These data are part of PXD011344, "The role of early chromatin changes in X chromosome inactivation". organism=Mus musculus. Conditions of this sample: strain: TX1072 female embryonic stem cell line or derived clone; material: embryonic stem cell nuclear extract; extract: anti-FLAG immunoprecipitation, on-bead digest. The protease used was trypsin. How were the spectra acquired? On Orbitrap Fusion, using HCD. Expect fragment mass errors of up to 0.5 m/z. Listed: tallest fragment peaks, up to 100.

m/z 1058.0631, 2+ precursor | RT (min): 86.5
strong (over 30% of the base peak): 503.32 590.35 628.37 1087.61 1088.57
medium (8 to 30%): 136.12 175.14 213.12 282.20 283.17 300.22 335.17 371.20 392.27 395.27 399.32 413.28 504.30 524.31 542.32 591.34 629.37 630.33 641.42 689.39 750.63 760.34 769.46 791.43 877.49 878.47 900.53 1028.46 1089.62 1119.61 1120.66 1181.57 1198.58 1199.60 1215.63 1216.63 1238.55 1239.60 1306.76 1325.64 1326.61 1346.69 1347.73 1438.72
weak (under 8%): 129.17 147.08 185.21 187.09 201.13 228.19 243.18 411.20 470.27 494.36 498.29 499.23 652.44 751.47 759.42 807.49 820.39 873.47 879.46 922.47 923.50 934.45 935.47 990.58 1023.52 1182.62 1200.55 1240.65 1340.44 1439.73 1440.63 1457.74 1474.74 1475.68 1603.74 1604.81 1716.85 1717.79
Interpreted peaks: 147.08 -> y1 +K | 335.17 -> y3 +ST | 503.32 -> y5 +PA | 590.35 -> y6 +S | 689.39 -> y7 +V | 820.39 -> y8 +M | 877.49 -> y9 +G | 990.58 -> y10 +L | 1087.61 -> y11 +P | 1215.63 -> y12 +Q | 1346.69 -> y13 +M | 1474.74 -> y14 +Q | 1603.74 -> y15 +E | 1716.85 -> y16 +L | 187.09 -> b2 +VS | 300.22 -> b3 +L | 399.32 -> b4 +V | 641.42 -> b6 +LE | 769.46 -> b7 +Q | 900.53 -> b8 +M | 1028.46 -> b9 +Q | 129.17 -> y1-H2O | 1198.58 -> y12-NH3 | 1457.74 -> y14-NH3 | 282.20 -> b3-H2O | 494.36 -> b5-H2O | 371.20 -> a4 | 504.30 -> y5+i | 591.34 -> y6+i | 878.47 -> y9+i | 1088.57 -> y11+i | 1199.60 -> y12-NH3+i | 1216.63 -> y12+i | 1347.73 -> y13+i | 1475.68 -> y14+i | 1604.81 -> y15+i | 1717.79 -> y16+i
Best hit: VSLVLEQMQPLGMVSPASTK, high, 99%
Theoretical neutral mass: 2114.1115 Da | Precursor mass error: +0.0 ppm | Explained intensity: 54% | Protein match: Cingulin (Cgn, P59242) | Neutral mass: 2114.112 Da | Stretches of unproven order: V1-S2, P16-A17, S18-T19